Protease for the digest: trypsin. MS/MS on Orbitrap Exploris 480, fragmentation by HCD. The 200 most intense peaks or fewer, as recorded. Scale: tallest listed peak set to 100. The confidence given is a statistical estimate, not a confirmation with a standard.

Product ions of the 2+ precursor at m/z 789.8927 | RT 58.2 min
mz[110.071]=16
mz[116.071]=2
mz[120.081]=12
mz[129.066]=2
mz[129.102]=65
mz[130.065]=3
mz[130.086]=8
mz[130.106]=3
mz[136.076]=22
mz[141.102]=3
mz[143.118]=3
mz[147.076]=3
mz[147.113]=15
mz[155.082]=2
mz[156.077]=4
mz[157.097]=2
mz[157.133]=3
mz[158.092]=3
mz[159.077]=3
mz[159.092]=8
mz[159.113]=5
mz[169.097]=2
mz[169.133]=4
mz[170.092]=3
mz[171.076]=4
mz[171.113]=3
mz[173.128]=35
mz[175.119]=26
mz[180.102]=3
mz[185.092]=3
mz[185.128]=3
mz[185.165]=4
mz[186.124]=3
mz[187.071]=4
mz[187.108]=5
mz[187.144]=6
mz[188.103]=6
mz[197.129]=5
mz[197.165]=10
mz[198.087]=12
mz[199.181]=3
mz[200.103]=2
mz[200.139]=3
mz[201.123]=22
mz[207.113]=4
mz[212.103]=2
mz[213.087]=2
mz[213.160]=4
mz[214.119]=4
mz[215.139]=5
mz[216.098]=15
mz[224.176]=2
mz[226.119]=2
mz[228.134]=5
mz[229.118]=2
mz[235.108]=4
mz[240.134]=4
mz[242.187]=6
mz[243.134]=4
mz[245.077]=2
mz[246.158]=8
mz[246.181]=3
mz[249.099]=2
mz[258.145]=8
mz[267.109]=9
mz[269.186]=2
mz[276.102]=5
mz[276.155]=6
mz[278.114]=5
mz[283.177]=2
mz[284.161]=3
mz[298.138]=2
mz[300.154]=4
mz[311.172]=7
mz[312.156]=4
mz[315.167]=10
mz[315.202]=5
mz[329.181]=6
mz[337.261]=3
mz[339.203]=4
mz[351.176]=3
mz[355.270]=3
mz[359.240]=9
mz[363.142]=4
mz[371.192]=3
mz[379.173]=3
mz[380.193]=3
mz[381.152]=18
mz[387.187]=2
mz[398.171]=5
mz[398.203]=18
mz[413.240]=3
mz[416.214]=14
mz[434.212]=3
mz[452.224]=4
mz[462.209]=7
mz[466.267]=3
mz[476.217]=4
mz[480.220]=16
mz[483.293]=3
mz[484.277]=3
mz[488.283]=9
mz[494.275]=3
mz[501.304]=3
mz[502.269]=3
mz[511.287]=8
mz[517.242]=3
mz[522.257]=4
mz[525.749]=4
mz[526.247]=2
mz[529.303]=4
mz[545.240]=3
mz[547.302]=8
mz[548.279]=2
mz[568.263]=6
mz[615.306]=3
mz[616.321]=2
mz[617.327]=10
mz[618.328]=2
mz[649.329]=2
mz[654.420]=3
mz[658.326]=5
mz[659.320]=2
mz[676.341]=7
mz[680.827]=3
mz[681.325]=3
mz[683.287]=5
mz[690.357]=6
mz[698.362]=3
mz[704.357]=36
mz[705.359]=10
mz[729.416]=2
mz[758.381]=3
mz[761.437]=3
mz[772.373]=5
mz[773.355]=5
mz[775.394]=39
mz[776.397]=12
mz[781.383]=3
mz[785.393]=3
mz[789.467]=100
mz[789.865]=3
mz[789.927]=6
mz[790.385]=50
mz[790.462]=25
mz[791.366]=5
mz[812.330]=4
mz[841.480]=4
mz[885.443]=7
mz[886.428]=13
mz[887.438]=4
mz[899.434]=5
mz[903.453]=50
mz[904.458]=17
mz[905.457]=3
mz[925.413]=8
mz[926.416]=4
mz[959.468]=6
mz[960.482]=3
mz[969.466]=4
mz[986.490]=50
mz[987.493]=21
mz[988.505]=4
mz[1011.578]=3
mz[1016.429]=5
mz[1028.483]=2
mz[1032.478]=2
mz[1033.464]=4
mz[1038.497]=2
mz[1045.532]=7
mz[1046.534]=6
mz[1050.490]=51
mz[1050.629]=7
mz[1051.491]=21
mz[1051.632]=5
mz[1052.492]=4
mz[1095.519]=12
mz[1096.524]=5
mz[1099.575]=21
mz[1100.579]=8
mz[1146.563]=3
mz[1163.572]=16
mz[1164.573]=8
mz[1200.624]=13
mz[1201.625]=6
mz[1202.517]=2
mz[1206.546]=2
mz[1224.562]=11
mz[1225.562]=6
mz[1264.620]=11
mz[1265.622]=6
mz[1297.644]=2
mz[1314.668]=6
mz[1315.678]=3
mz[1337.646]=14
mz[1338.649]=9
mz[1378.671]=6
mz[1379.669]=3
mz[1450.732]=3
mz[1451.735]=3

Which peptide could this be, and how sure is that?
SLNTLM(+15.99)QASEELAR
Probability: 0.99

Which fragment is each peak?
int. LA-CO (157.13); y1-NH3 (158.09); int. AS (159.08); a2 (173.13); y1 (175.12); int. LA (185.13); int. TL-CO (187.14); int. NT-CO (188.10); int. TL-H2O (197.13); int. NT-H2O (198.09); int. QA (200.10); int. LN-CO (200.14); b2 (201.12); int. TL (215.14); int. NT (216.10); int. LN (228.13); int. EL (243.13); y2 (246.16); int. M(+15.99)Q (276.10); b3-NH3 (298.14); int. LNT-H2O (311.17); b3 (315.17); int. LNT (329.18); y3 (359.24); b4-H2O (398.20); b4 (416.21); int. NTLM(+15.99) (476.22); y4 (488.28); a5 (501.30); b5-H2O (511.29); y9²⁺ (525.75); y9²⁺ M+1 (526.25); b5 (529.30); y5 (617.33); y5 M+1 (618.33); b6-H2O (658.33); y12-H2O²⁺ (680.83); y12-NH3²⁺ (681.33); y6 (704.36); y6 M+1 (705.36); y7 (775.39); y7 M+1 (776.40); p-NH3²⁺ (781.38); y8-H2O (885.44); y8-NH3 (886.43); y8-NH3 M+1 (887.44); y8 (903.45); y8 M+1 (904.46); y8 M+2 (905.46); y9-CH4SO (986.49); y9-CH4SO M+1 (987.49); y9-CH4SO M+2 (988.51); y9-H2O (1032.48); y9-NH3 (1033.46); y9 (1050.49); y9 M+1 (1051.49); y9 M+2 (1052.49); y10-CH4SO (1099.58); y10-CH4SO M+1 (1100.58); y10 (1163.57); y10 M+1 (1164.57); y11-CH4SO (1200.62); y11-CH4SO M+1 (1201.63); y11 (1264.62); y11 M+1 (1265.62); y12-CH4SO (1314.67); y12-CH4SO M+1 (1315.68); y12 (1378.67); y12 M+1 (1379.67)

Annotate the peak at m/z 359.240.
m/z 359.240, ion y3, the last 3 residues (LAR), charge 1+.